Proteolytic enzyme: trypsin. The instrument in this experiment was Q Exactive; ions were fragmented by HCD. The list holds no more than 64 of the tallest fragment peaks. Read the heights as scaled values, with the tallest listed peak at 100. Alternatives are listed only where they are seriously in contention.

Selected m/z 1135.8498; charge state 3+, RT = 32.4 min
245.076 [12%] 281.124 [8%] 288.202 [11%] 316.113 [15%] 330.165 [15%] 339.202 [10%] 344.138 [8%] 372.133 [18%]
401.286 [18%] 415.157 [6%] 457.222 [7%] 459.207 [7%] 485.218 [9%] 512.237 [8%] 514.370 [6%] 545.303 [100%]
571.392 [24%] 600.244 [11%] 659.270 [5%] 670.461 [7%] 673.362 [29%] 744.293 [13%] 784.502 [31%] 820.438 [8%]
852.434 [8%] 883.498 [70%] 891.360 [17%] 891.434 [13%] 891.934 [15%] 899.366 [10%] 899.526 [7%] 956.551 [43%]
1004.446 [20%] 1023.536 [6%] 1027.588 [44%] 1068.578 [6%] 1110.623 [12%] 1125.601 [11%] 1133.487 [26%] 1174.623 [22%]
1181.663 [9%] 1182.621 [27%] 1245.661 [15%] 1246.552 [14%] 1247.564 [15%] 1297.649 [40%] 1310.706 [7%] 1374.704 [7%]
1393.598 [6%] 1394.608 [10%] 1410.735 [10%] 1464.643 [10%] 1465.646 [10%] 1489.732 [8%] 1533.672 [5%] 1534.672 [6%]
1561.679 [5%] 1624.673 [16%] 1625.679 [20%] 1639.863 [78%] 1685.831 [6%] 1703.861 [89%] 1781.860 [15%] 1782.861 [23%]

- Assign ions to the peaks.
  {"EAD internal": 316.11, "QPI internal": 339.20, "C[Carbamidomethyl]PGG internal": 372.13, "PGGC[Carbamidomethyl]I internal": 485.22, "y5+": 545.30, "PGGC[Carbamidomethyl]IN[Deamidated] internal": 600.24, "y6+": 673.36, "b7+": 744.29, "y8+": 883.50, "b8+": 891.36, "y18++": 891.43, "y18++ iso1": 891.93, "b9+": 1004.45, "y10+": 1068.58, "y11+": 1125.60, "b10+": 1133.49, "y12+": 1182.62, "y13+": 1297.65, "b12+": 1393.60, "b12+ iso1": 1394.61, "y14+": 1410.74, "b13+": 1464.64, "b13+ iso1": 1465.65, "b14+": 1624.67, "b14+ iso1": 1625.68, "y18+": 1781.86, "y18+ iso1": 1782.86}

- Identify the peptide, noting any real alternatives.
  AGEADYHFIEIM[Oxidation]AC[Carbamidomethyl]PGGC[Carbamidomethyl]IN[Deamidated]GGGQPIQPSSVR (99%)

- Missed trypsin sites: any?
  None were missed.